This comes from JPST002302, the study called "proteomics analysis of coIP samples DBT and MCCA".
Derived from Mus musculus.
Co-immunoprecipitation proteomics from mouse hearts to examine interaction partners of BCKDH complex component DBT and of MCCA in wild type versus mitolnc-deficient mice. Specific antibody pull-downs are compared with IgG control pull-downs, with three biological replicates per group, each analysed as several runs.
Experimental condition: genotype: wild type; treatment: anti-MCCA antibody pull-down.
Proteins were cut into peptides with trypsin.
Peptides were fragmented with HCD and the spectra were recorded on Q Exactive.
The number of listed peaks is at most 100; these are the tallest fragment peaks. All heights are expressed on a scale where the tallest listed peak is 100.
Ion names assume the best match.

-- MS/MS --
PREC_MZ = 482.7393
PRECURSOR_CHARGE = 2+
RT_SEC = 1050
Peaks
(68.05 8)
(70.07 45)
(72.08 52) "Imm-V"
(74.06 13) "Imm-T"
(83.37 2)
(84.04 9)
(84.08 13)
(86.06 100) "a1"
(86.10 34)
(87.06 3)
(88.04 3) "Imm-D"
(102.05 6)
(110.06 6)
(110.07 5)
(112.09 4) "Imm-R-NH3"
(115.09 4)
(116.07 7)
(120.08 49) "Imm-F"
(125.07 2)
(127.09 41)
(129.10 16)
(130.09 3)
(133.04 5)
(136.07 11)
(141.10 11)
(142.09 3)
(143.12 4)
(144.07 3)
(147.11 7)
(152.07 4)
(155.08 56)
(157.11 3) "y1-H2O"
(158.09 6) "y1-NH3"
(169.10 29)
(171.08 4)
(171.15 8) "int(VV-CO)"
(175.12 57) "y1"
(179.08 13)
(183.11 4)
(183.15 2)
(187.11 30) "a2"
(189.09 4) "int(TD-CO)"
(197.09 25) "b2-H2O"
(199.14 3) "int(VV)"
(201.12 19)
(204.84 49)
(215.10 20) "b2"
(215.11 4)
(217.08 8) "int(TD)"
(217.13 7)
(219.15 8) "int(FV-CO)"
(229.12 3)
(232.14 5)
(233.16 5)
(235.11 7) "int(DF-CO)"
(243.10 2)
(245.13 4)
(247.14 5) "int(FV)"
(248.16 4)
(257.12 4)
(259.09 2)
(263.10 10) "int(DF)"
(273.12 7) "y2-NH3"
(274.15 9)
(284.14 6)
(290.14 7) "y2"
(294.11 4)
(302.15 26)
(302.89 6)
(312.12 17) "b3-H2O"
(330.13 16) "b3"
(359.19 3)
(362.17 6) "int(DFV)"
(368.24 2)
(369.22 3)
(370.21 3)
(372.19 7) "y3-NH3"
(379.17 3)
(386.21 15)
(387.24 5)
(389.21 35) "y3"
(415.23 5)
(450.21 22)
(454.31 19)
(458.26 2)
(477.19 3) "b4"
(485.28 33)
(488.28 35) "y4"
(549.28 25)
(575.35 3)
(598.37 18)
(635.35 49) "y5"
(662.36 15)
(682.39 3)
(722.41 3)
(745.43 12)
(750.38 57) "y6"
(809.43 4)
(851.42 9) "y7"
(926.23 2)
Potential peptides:
#1 (+42.01)-ATDFVVDR (prob. 0.85)
Chemical formula: C42H65N11O15; Monoisotopic mass: 963.4662 Da; Matched intensity: 48%; Backbone bonds with an ion: 7 of 7; Measured neutral mass: 963.464 Da; Order not shown by the fragments: none